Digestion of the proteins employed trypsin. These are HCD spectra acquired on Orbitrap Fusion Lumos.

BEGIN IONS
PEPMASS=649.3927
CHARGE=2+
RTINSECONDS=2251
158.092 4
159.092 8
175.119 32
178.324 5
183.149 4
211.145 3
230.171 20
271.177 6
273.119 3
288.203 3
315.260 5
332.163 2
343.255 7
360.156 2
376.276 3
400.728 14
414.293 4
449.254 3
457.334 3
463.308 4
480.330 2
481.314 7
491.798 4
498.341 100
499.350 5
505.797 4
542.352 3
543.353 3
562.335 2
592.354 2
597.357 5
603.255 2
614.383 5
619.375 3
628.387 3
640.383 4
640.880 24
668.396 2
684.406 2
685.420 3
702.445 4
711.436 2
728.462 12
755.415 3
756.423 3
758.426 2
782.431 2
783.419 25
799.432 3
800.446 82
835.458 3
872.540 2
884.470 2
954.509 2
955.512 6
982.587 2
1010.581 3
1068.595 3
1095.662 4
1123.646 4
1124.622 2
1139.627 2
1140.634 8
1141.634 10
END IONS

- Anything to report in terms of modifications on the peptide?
  Yes. The peptide carries the following: a TMT 6/10/11-plex tag on the N-terminus.

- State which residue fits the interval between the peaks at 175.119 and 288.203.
  Here the gap is 113.084, a match for leucine or isoleucine (L/I) with its residue mass of 113.084.

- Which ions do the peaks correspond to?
  y1 = 175.119; y2 = 288.203; y4 = 498.341; y6 = 684.406; y7 = 799.432; b1 = 343.255; b3 = 614.383; b4 = 685.420; b5 = 800.446; b5++ = 400.728; b6++ = 449.254; b7 = 1010.581; b7++ = 505.797; b8++ = 562.335; y1-NH3 = 158.092; y2-NH3 = 271.177; y4-H2O = 480.330; y4-NH3 = 481.314; b3-NH3 = 597.357; b4-NH3 = 668.396; b5-H2O = 782.431; b5-NH3 = 783.419; a1 = 315.260; a7 = 982.587; parent-H2O++ = 640.383; parent-NH3++ = 640.880; internal PI-CO = 183.149; internal PI = 211.145; cleaved tag = 230.171

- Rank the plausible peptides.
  {"[TMT6plex]-LRDADPILR": "secure"}
Apparently also in the isolation window: [TMT6plex]-LAQYESK[TMT6plex], charge 2, m/z 648.88; its peaks: y1 = 376.276; b2 = 414.293; y2 = 463.308; b3 = 542.352; y3 = 592.354; y4 = 755.415; y6 = 954.509